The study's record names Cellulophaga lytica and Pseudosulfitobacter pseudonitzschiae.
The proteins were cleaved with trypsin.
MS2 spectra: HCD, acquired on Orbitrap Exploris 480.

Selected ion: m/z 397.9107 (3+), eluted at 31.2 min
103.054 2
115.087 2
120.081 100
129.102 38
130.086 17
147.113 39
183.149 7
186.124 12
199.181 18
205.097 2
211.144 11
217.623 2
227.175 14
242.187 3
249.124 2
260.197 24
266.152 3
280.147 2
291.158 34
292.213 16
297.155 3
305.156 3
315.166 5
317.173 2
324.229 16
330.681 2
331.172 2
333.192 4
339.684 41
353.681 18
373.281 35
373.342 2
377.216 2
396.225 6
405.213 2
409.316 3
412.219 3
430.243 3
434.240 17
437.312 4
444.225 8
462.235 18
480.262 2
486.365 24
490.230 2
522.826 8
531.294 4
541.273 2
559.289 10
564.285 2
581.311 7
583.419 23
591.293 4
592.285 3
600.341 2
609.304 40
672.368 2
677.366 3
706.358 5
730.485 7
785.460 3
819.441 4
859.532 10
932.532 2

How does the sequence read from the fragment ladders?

The neutral mass calculated from the precursor m/z 397.9107 and charge 3+ is 1190.710 Da.

Start at 19.018 (water plus a proton) and follow the y series from the C-terminus:
y1 147.113: +128.095 = K
y2 260.197: +113.084 = L/I
y3 373.281: +113.084 = L/I
y4 486.365: +113.084 = L/I
y5 583.419: +97.054 = P
y6 730.485: +147.066 = F
y7 859.532: +129.047 = E
Beyond the last y ion, up to the whole peptide (MH+): 332.19 = residues left unassigned

Take a proton (1.007) as the start and read the b series from the N-terminus:
b2 205.097: +204.090 = a gap (could be F + G, in either order)
b3 333.192: +128.095 = K
b4 462.235: +129.043 = E
b5 609.304: +147.069 = F
b6 706.358: +97.054 = P
b7 819.441: +113.083 = L/I
b8 932.532: +113.091 = L/I
MH+ minus water minus the last b ion: 241.17 = a gap (could be K + L/I, in either order)

From these steps alone: <gap 204.090>KEFPLLLK. L = Leu or Ile.

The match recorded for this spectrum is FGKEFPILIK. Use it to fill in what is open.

204.090 Da is FG, whose residues add up to 204.090.
Total: 1190.706 Da calculated, 1190.710 Da from the precursor.

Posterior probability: 99%
Matched peaks: 120.081 = imm(F); 129.102 = y1-H2O; 130.086 = y1-NH3; 147.113 = y1; 183.149 = PI-CO internal; 186.124 = GK internal; 199.181 = IL-CO internal; 205.097 = b2; 211.144 = PI internal; 227.175 = IL internal; 242.187 = y2-H2O; 260.197 = y2; 292.213 = y5^2+; 297.155 = GKE-H2O internal; 305.156 = b5^2+; 315.166 = GKE internal; 324.229 = PIL internal; 333.192 = b3; 353.681 = b6^2+; 373.281 = y3; 405.213 = KEF internal; 434.240 = a4; 437.312 = PILI internal; 444.225 = b4-H2O; 462.235 = b4; 486.365 = y4; 522.826 = y9^2+; 581.311 = a5; 583.419 = y5; 591.293 = b5-H2O; 609.304 = b5; 706.358 = b6; 730.485 = y6; 819.441 = b7; 859.532 = y7; 932.532 = b8